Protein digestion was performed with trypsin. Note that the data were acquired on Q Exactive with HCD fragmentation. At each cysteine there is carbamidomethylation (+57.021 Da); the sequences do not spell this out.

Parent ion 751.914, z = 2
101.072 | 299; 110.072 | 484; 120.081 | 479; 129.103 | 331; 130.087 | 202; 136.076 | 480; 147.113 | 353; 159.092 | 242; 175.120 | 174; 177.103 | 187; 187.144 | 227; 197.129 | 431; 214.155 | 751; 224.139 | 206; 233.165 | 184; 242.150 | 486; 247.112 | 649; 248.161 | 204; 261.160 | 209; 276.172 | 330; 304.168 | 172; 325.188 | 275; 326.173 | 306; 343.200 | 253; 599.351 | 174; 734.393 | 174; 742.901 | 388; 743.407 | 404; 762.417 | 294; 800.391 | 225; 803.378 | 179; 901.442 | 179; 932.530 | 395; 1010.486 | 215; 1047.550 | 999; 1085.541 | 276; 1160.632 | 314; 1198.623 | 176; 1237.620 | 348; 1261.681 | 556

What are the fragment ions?
a1 (101.072) | imm(H) (110.072) | y1-18 (129.103) | y1-17 (130.087) | imm(Y) (136.076) | y1 (147.113) | a2 (214.155) | b2-18 (224.139) | b2 (242.150) | y2 (248.161) | b3-18 (325.188) | b3-17 (326.173) | b3 (343.200) | y5 (599.351) | precursor-17(2+) (743.407) | y6 (762.417) | y8 (932.530) | y9 (1047.550) | y10 (1160.632) | y11 (1261.681)

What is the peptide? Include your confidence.
QLTLN(+0.98)GIYTHITK
Conf.: secure

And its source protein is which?
Forkhead box protein K2 (FOXK2, Q01167, Homo sapiens), residues 278 to 290 (not unique: other genes encoding it, 14).

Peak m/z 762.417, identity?
Peak at m/z 762.417, assigned y6: the last 6 residues (YTHITK), charge 1+.

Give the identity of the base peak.
The signal at m/z 1047.550 corresponds to y9, namely the last 9 residues (NGIYTHITK), charge 1+.